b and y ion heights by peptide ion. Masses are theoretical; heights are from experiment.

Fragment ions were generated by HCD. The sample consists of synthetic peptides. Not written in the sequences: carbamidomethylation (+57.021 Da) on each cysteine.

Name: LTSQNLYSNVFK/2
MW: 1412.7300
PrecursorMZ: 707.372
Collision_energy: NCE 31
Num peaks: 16
147.1128 26 y_1
215.1390 39 b_2
294.1812 33 y_2
393.2496 10 y_3
430.2296 3 b_4
507.2926 15 y_4
544.2725 7 b_5
594.3246 58 y_5
657.3566 3 b_6
757.3879 100 y_6
870.4720 42 y_7
984.5149 69 y_8
1112.5735 16 y_9
1120.5634 2 b_10
1199.6055 54 y_10
1300.6532 12 y_11

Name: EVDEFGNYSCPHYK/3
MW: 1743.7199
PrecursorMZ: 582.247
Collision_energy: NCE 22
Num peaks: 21
147.1128 2 y_1
229.1183 8 b_2
272.6476 2 y_4^2
310.1761 4 y_2
352.6629 2 y_5^2
396.1789 5 y_6^2
447.2350 1 y_3
473.1878 1 b_4
477.7105 10 y_7^2
534.7320 8 y_8^2
544.2878 9 y_4
563.2427 84 y_9^2
636.7770 100 y_10^2
701.2982 21 y_11^2
704.3185 7 y_5
758.8117 73 y_12^2
791.3505 15 y_6
808.3459 2 y_13^2
954.4138 6 y_7
1068.4568 2 y_8
1125.4781 3 y_9

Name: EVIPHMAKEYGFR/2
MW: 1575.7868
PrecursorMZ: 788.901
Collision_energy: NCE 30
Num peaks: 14
175.1190 4 y_1
229.1183 20 b_2
342.2024 10 b_3
379.2088 2 y_3
542.2722 5 y_4
569.7767 15 y_9^2
618.3032 100 y_10^2
671.3148 3 y_5
674.8452 11 y_11^2
799.4097 5 y_6
870.4468 15 y_7
1001.4873 20 y_8
1138.5463 6 y_9
1235.5990 32 y_10

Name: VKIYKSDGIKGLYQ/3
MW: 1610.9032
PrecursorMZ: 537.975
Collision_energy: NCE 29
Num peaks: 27
147.0764 45 y_1
228.1707 100 b_2
310.1397 15 y_2
316.7101 2 b_5^2
341.2547 33 b_3
360.2262 4 b_6^2
417.7396 16 b_7^2
502.7924 6 b_9^2
504.3181 10 b_4
554.8035 26 y_10^2
566.8398 8 b_10^2
595.3506 15 b_11^2
608.3402 14 y_5
632.4130 10 b_5
636.3351 29 y_11^2
651.8926 37 b_12^2
692.8772 97 y_12^2
733.4243 80 b_13^2
756.9247 23 y_13^2
778.4457 13 y_7
891.4935 3 b_8
893.4727 5 y_8
980.5048 17 y_9
1004.5775 14 b_9
1108.5997 7 y_10
1132.6725 2 b_10
1271.6631 2 y_11

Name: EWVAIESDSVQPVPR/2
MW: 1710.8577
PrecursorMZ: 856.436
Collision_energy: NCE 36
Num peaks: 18
175.1190 8 y_1
272.1717 40 y_2
316.1292 79 b_2
371.2401 2 y_3
415.1976 33 b_3
468.2929 55 y_4
486.2347 19 b_4
596.3515 18 y_5
599.3188 3 b_5
695.4199 9 y_6
728.3614 2 b_6
782.4519 75 y_7
897.4789 20 y_8
984.5109 63 y_9
1113.5535 100 y_10
1226.6376 49 y_11
1297.6747 75 y_12
1396.7430 23 y_13

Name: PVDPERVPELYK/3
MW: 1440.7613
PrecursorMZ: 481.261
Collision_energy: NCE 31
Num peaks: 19
147.1128 18 y_1
197.1284 13 b_2
310.1761 15 y_2
312.1554 18 b_3
347.6796 2 b_6^2
397.2138 3 b_7^2
423.2602 6 y_3
452.7662 3 y_7^2
510.2614 10 b_9^2
517.2875 2 y_8^2
565.8138 100 y_9^2
566.8035 18 b_10^2
623.3273 50 y_10^2
649.3555 5 y_5
672.8615 38 y_11^2
748.4240 1 y_6
1019.5156 7 b_9
1130.6205 2 y_9
1132.5997 5 b_10